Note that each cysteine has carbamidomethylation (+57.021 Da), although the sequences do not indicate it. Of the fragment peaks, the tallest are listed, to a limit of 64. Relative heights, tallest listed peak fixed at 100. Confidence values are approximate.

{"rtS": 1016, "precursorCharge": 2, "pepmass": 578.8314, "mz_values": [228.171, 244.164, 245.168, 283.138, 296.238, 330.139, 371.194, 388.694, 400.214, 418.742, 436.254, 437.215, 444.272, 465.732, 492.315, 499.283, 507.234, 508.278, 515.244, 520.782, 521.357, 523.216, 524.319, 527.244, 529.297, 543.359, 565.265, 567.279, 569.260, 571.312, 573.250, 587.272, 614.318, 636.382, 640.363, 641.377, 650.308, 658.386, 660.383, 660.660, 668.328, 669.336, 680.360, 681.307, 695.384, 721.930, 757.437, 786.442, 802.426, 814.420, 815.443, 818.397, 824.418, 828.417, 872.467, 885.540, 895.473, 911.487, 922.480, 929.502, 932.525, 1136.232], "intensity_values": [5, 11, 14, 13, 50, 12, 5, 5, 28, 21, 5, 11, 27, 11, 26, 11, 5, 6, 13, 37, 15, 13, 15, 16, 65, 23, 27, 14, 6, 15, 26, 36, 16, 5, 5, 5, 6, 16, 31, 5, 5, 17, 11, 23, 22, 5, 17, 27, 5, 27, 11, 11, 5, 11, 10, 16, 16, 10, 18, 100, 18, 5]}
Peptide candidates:
* VKGDVDLSVPK (confidence 70%)
* VKGDVDVSLPK (confidence 25%)
Different peptides fit this precursor.
Precursor neutral mass: 1155.648 Da
Ions assigned for the first candidate: {"929.502": "y9", "529.297": "y10++", "520.782": "y10-NH3++", "400.214": "b4", "814.420": "b8", "543.359": "y5", "757.437": "y7", "658.386": "y6", "614.318": "b6", "895.473": "b9-H2O", "244.164": "y2", "499.283": "b5", "872.467": "y8", "911.487": "y9-H2O", "228.171": "b2", "640.363": "y6-H2O"}

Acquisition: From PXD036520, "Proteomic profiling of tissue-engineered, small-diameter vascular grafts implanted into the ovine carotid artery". The biological source of the sample is Ovis aries. Protease for the digest: trypsin. Spectra from timsTOF Pro.